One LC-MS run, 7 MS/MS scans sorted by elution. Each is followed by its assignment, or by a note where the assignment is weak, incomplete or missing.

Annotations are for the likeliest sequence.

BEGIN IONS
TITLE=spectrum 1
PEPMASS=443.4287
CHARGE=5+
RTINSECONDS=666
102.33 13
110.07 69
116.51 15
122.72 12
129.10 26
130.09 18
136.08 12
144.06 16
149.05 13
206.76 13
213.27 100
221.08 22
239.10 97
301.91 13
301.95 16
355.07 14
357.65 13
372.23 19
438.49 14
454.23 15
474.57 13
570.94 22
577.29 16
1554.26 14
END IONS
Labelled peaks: no ion series assigned
Sequences that fit:
#1 M[+15.9949]NTGGLSGKLTFGEGTQVTVIS - 0.30

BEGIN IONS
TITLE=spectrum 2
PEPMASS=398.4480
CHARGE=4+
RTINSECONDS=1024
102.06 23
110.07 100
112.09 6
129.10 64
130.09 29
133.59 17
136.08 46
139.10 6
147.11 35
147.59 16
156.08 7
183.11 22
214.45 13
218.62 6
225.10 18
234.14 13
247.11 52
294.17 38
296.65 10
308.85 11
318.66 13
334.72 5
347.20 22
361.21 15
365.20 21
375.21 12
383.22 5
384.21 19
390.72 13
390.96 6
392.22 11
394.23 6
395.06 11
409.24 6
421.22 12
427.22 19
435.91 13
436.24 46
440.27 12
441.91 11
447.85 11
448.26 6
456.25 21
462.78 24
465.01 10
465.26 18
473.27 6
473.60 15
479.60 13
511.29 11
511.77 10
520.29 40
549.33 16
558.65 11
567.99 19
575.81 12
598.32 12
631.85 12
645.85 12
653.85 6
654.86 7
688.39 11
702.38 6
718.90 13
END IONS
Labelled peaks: no ion series assigned
Sequences that fit: no confident match

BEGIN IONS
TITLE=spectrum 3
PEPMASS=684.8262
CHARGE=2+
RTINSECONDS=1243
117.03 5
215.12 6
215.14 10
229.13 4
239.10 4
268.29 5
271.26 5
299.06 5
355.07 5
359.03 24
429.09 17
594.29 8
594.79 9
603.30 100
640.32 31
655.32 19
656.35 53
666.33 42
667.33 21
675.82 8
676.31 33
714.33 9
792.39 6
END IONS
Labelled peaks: no ion series assigned
Sequences that fit: none found

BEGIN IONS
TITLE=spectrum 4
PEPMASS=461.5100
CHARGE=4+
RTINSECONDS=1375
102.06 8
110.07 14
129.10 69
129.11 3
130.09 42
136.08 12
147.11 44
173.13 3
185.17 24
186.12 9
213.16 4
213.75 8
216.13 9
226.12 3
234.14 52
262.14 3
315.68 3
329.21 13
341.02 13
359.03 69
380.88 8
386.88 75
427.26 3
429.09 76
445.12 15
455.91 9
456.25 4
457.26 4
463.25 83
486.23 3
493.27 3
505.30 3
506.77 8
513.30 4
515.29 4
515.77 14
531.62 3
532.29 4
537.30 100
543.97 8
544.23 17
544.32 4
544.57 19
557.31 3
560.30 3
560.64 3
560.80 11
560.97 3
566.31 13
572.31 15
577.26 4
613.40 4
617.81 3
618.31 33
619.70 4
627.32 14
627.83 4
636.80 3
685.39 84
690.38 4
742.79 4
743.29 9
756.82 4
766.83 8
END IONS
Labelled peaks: no ion series assigned
Sequences that fit: unknown

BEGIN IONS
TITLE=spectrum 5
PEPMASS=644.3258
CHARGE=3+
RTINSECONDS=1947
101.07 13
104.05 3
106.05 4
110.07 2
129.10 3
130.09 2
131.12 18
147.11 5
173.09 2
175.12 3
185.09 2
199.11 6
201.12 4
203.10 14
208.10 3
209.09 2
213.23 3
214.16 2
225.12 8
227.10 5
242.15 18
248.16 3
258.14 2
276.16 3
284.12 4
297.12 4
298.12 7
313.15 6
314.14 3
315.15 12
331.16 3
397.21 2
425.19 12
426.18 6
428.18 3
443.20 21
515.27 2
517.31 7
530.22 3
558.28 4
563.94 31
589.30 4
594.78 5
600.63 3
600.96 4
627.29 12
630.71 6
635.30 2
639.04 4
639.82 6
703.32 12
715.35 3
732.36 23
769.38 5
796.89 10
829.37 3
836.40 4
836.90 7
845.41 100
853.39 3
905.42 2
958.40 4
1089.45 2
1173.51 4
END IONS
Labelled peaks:
175.12 y1 +R
517.31 y5
589.30 y12^2
639.82 y13^2 +T
732.36 y15^2 +GQ
796.89 y16^2 +E
845.41 y17^2 +P
563.94 y17^3
242.15 b2 +LQ
836.40 y17-H2O^2
836.90 y17-NH3^2
225.12 b2-NH3
214.16 a2
284.12 int. PEG
101.07 immonium Q
Sequences that fit:
#1 LQPEGQTSGSSRADGVSVR - 0.90
PTMs: none
Monoisotopic mass: 1929.9504 Da

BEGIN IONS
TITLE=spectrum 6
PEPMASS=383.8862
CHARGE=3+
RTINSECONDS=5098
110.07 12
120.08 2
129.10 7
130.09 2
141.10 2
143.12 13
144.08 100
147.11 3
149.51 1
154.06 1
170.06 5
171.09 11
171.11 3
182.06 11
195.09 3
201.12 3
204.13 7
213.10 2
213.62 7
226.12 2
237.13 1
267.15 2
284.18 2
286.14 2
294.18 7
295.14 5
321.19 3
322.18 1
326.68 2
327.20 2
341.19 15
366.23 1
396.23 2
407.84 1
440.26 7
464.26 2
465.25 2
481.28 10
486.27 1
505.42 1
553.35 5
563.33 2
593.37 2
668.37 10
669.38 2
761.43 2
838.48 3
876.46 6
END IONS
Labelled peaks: no ion series assigned
Sequences that fit: no peptide assigned

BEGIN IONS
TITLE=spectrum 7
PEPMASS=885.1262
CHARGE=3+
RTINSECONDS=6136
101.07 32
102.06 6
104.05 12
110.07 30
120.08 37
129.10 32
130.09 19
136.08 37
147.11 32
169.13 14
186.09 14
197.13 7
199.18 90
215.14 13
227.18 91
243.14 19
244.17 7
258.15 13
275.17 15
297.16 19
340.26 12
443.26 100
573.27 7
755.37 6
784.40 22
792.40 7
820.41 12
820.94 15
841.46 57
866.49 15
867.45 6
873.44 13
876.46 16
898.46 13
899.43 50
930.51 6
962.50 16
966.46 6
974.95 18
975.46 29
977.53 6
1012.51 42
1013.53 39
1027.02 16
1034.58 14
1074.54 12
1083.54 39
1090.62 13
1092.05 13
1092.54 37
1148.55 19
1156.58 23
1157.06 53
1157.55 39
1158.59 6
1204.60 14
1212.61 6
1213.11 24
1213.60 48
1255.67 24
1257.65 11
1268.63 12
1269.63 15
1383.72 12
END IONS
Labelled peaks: no ion series assigned
Sequences that fit: no reliable match

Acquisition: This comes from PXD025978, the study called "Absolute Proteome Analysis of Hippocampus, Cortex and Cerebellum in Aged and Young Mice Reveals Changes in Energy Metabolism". The sample was prepared from Mus musculus. Conditions of this sample: strain: C57BL/10J; extract: SDS lysate, MED FASP LysC and trypsin digest. The proteins were cleaved with trypsin. How were the spectra acquired? On Q Exactive HF, using HCD.